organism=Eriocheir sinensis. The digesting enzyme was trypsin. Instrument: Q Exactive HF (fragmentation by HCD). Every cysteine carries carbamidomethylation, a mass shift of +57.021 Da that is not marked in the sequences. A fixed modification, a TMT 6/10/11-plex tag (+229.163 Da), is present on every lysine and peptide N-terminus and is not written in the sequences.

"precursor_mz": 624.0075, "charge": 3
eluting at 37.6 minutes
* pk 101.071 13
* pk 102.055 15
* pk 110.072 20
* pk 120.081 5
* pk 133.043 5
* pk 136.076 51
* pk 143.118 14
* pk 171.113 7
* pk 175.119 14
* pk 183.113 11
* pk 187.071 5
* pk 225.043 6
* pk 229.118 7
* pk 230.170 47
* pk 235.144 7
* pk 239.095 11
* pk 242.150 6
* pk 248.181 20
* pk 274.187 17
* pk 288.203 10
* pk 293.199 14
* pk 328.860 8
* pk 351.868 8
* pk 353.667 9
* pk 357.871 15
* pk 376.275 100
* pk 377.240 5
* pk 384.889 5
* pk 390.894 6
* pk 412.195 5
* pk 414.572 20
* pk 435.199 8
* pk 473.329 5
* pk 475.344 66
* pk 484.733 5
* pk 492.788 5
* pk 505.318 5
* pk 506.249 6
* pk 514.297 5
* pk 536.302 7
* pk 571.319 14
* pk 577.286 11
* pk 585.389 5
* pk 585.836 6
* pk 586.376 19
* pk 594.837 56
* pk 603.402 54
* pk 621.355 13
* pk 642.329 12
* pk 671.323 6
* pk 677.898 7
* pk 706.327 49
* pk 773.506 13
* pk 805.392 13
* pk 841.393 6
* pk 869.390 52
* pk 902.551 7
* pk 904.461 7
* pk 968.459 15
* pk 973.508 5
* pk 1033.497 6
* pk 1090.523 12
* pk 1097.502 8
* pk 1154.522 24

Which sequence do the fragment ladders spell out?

Precursor neutral mass is 1869.001 Da (m/z 624.0075, charge state 3+).

y series | from C-terminus | start H2O + H+ (19.018):
y1 376.275: +357.257 = K(+229.16)
y2 475.344: +99.069 = V
y3 603.402: +128.058 = Q
y5 773.506: +170.104 = a gap consistent with A + V, or G + L/I
y6 902.551: +129.045 = E
Delta (MH+ - last y): 967.46 = an unread stretch

b ladder, read from the N-terminal end, beginning with a proton (1.007):
b2 506.249: +505.242 = a gap consistent with E + M(+15.99), after taking off the terminal +229.16
b3 577.286: +71.037 = A
b4 706.327: +129.041 = E
b5 869.390: +163.063 = Y
b6 968.459: +99.069 = V
b7 1097.502: +129.043 = E
b8 1154.522: +57.020 = G

Joining the ladders at b 1154.522 and y 603.402: 113.09 = L/I

What the steps support is {505.242}AEYVEGLQVK; they leave the rest open. L is written for L/I.

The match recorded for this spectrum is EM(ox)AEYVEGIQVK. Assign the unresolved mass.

Gap 505.242 -> (tmt)-EM(ox) (505.241)
The peptide's calculated mass is 1868.996 Da.

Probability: 99%
Labelled peaks: 376.275 [y1]; 475.344 [y2]; 603.402 [y3]; 773.506 [y5]; 902.551 [y6]; 506.249 [b2]; 577.286 [b3]; 706.327 [b4]; 869.390 [b5]; 968.459 [b6]; 1097.502 [b7]; 1154.522 [b8]; 585.389 [y3-H2O]; 586.376 [y3-NH3]; 642.329 [b4-CH4SO]; 805.392 [b5-CH4SO]; 904.461 [b6-CH4SO]; 1033.497 [b7-CH4SO]; 1090.523 [b8-CH4SO]; 841.393 [a5]; 143.118 [int. GI-CO]; 171.113 [int. GI]; 187.071 [int. EG]; 229.118 [int. VE]; 242.150 [int. IQ]; 101.071 [imm Q]; 102.055 [imm E]; 136.076 [imm Y]; 230.170 [intact tag]